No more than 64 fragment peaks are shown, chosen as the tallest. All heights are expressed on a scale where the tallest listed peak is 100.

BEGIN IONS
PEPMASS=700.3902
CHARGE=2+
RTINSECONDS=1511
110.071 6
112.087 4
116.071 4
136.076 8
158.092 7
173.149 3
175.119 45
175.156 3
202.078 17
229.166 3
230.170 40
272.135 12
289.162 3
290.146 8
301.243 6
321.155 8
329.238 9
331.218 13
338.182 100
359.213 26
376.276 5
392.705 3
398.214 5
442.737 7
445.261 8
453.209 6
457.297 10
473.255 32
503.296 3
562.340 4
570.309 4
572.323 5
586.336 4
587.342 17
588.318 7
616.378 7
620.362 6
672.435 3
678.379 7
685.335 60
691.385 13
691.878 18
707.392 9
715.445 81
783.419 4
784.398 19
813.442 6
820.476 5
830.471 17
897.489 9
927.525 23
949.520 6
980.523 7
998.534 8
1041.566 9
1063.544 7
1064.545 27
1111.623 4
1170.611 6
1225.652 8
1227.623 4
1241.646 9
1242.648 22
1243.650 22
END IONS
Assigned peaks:
715.445,y6
685.335,b4
175.119,y1
230.170,tag ion
473.255,b2
359.213,b1
927.525,y8
784.398,b5
691.878,parent-NH3(2+)
830.471,y7
691.385,parent-H2O(2+)
331.218,a1
272.135,y2-NH3
897.489,b6
1041.566,y9
445.261,a2
1225.652,b9
998.534,b7
158.092,y1-NH3
980.523,b7-H2O
616.378,y5
813.442,y7-NH3
112.087,imm. R-NH3
570.309,b3
1111.623,b8
289.162,y2
503.296,y4
Ranked matches:
1) (tmt)-ENPN(deam)VLTINR (99%)
Mods: a TMT 6/10/11-plex tag on the N-terminus and deamidation on N4; Calculated monoisotopic mass: 1398.7670 Da; Neutral mass: 1398.766 Da

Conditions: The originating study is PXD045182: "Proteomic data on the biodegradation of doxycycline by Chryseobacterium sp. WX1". Sample source (organism): Chryseobacterium sp. P567. Sample conditions: strain: WX1; material: cells; time: 24 h; medium: doxycycline degradation medium. Proteins were proteolysed with trypsin. The instrument in this experiment was Orbitrap Exploris 480; ions were fragmented by HCD.